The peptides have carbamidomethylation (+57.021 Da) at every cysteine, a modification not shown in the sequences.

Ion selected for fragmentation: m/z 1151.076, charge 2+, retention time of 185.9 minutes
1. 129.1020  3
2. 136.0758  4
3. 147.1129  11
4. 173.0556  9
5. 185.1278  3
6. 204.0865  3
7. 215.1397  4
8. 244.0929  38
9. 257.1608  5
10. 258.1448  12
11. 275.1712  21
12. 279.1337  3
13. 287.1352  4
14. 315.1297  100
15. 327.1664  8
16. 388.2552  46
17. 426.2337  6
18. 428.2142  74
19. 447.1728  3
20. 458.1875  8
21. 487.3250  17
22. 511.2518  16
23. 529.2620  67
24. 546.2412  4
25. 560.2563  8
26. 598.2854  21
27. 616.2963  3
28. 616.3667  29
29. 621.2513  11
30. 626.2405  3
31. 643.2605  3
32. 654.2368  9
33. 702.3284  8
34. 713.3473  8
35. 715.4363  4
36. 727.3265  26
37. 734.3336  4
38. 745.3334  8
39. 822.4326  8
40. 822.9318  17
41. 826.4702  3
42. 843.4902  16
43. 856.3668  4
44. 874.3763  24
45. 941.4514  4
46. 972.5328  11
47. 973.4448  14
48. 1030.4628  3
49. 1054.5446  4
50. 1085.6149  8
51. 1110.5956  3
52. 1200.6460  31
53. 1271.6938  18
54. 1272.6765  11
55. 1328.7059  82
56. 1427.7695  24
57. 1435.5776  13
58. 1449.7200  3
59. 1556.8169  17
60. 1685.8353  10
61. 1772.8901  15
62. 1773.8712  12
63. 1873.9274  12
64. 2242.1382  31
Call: [Carbamyl]-EAALTSEEVGADLEQVEVLQK, 0.99
PTMs: carbamylation on the N-terminus | Calculated mass: 2300.1384 Da | Backbone bonds with an ion: 20 of 20 | From protein: Spectrin alpha chain, non-erythrocytic 1 (SPTAN1, Q13813) | Protein's organism: Homo sapiens | Precursor neutral mass: 2300.137 Da
Ion assignments:
129.1020 → y1-H2O
147.1129 → y1
173.0556 → b1
185.1278 → internal AL
215.1397 → internal LT
244.0929 → b2
257.1608 → y2-H2O
258.1448 → y2-NH3
275.1712 → y2
287.1352 → a3
315.1297 → b3
388.2552 → y3
428.2142 → b4
447.1728 → internal TSEE
487.3250 → y4
511.2518 → b5-H2O
529.2620 → b5
598.2854 → b6-H2O
616.2963 → b6
616.3667 → y5
715.4363 → y6
727.3265 → b7-H2O
745.3334 → b7
826.4702 → y7-NH3
843.4902 → y7
856.3668 → b8-H2O
874.3763 → b8
972.5328 → y8
973.4448 → b9
1030.4628 → b10
1085.6149 → y9
1200.6460 → y10
1271.6938 → y11
1328.7059 → y12
1427.7695 → y13
1556.8169 → y14
1772.8901 → y16
1873.9274 → y17

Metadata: Origin (species): Homo sapiens. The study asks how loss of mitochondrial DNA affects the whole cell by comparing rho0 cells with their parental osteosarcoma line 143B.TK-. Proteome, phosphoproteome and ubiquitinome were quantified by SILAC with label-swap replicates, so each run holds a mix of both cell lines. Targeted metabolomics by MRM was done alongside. Experimental condition: material: cells; strain: 143B.TK- and its rho0 derivative (mixed); method: SILAC labelling, Q Exactive; silac mix: rho0 cells versus parental 143B.TK- cells. The enzyme used for digestion was trypsin. Fragmentation | HCD.